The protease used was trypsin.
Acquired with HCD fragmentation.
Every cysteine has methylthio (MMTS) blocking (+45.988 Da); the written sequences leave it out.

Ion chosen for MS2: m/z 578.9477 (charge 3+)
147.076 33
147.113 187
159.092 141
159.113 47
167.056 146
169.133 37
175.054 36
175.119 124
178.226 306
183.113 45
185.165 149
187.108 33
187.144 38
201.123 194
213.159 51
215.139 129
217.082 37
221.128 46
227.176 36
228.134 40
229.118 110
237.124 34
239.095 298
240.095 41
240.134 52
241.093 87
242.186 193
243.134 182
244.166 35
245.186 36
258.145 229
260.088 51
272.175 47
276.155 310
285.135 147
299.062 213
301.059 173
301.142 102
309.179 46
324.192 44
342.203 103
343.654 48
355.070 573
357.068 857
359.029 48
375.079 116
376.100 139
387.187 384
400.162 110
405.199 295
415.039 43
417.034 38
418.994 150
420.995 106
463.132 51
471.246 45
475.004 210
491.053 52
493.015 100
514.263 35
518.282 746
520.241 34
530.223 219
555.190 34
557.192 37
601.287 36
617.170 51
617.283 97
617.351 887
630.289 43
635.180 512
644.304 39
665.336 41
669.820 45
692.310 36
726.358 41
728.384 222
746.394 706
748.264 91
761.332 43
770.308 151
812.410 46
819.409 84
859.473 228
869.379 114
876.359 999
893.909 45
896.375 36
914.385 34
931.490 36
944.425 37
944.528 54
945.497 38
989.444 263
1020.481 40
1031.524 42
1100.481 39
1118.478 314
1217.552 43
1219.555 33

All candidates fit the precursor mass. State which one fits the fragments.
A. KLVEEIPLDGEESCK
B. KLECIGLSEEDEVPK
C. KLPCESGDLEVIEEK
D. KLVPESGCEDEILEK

Answer: C
b and y ions that find a matching peak: 2 for A, 3 for B, 16 for C and 5 for D.

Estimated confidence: very high, 99%
Annotation:
b8	876.359
y5	617.351
y4	518.282
y6	746.394
internal PCESGD	635.180
y3-H2O	387.187
b10	1118.478
y2	276.155
y3	405.199
b9	989.444
y2-H2O	258.145
y7	859.473
y6-H2O	728.384
internal DL-CO	201.123
b2	242.186
y1	147.113
internal LE	243.134
internal VI-CO	185.165
internal PCE	376.100
internal LE-CO	215.139
internal DL	229.118
internal LEV	342.203
b5	617.283
internal PCES	463.132
internal VI	213.159
internal SGD	260.088
b6-H2O(2+)	343.654
y5(2+)	309.179
internal EVIE	471.246
internal LEV-H2O	324.192
b7	761.332
b11	1217.552
y9	1031.524
b10-H2O	1100.481
internal ES	217.082